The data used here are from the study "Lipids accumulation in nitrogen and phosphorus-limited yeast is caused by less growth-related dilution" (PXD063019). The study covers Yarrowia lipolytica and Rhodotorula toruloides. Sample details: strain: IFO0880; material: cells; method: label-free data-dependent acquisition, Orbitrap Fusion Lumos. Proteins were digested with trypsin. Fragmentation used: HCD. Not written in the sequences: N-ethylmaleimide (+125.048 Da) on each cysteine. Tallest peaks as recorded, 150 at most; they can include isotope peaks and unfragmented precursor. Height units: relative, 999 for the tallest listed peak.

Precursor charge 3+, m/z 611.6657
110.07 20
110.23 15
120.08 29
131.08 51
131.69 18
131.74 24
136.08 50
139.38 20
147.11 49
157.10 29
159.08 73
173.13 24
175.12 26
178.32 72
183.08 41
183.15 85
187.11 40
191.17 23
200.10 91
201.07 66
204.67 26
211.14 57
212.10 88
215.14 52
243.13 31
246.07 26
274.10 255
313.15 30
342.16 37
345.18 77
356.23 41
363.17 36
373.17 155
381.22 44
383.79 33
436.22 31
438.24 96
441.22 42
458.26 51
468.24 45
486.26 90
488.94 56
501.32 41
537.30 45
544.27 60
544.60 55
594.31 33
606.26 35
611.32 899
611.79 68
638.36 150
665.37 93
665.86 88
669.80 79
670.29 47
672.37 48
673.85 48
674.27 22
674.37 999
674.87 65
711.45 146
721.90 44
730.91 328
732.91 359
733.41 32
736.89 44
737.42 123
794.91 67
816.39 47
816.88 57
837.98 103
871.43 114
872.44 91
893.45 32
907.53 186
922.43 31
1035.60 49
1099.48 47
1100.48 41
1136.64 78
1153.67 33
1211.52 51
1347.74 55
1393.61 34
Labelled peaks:
Imm-H: 110.07
a2+: 131.08
y1+: 147.11
int VG: 157.10
b2+: 159.08
int LP-CO: 183.15
int LP: 211.14
int PN: 212.10
b3+: 274.10
int PNT: 313.15
a4+: 345.18
b4+: 373.17
y3+: 381.22
y4+: 438.24
a5+: 458.26
b5-H2O+: 468.24
b5+: 486.26
y6+: 638.36
y13-H2O++: 665.37
y13-NH3++: 665.86
y13++: 674.37
y13++ M+1: 674.87
y14-H2O++: 721.90
y14++: 730.91
y7+: 737.42
y9+: 907.53
y10+: 1035.60
y11+: 1136.64
y13+: 1347.74
Candidate: TGDVLPNTQGLVTVGPHK (0.99)
Bonds covered: 12 of 17
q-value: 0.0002
Observed mass: 1831.975 Da